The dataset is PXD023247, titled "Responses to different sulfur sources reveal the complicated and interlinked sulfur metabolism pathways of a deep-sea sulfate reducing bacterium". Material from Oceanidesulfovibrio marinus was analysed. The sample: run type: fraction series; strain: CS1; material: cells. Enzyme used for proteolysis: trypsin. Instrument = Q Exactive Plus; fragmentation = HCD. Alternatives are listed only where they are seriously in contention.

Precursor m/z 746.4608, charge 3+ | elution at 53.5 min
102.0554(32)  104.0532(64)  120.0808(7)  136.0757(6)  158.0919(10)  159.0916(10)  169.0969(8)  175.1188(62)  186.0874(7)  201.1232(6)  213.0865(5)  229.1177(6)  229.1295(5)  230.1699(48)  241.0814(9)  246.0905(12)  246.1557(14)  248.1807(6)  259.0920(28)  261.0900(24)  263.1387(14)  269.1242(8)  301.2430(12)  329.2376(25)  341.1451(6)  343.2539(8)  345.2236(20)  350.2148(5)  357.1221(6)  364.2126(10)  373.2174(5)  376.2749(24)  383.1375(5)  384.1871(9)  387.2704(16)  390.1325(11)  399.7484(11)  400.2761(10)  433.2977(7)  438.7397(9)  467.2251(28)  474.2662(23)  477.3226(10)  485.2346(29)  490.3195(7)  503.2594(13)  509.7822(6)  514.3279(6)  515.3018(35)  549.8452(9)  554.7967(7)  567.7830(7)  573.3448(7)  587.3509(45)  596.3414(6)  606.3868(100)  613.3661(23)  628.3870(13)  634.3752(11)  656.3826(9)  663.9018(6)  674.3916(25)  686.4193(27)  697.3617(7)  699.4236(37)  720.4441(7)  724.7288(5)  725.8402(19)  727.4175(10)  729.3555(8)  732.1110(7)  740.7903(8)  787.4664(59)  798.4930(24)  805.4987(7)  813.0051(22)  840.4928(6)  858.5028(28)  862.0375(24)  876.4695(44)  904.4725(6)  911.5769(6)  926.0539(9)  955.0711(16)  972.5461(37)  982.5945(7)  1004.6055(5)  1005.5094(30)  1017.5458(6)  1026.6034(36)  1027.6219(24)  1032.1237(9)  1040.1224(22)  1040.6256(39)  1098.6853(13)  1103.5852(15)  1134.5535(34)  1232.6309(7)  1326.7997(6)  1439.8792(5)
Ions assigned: Imm-E 102.0554, y1-NH3 158.0919, y1 175.1188, whole tag 230.1699, a1 301.2430, b1 329.2376, y3 387.2704, b2 400.2761, y7++ 514.3279, b3 515.3018, y8++ 549.8452, y5-NH3 596.3414, y9++ 606.3868, y5 613.3661, b4 628.3870, y10++ 663.9018, b5 699.4236, y11++ 720.4441, precursor-NH3+++ 740.7903, b6 798.4930, y13++ 805.4987, b12++ 813.0051, y14++ 862.0375, b7 911.5769, b14++ 926.0539, y16++ 955.0711, b15++ 982.5945, b8 1026.6034, b16++ 1032.1237, y8 1098.6853, y10 1326.7997, y11 1439.8792
Hits:
1) [TMT6plex]-VADLAVLDLAGK[TMT6plex]PELVR [0.99]
Modified residues: a TMT 6/10/11-plex tag on the N-terminus and a TMT 6/10/11-plex tag on K12
Chemical formula: C96[13C]8H179N23[15N]2O28
Calculated monoisotopic mass: 2236.3560 Da
Taxon: Oceanidesulfovibrio marinus
Measured neutral mass: 2236.361 Da
Likely co-fragmented peptide: [TMT6plex]-IETTAMEEMNATVLEVAR, 3+, precursor 746.38. Ions: y2 246.1557, y3 345.2236, y4 474.2662, b3 573.3448, y5 587.3509, b4 674.3916, y6 686.4193, y7 787.4664, y8 858.5028, b6 876.4695, y9 972.5461, b7 1005.5094, y10 1103.5852, b8 1134.5535, y11 1232.6309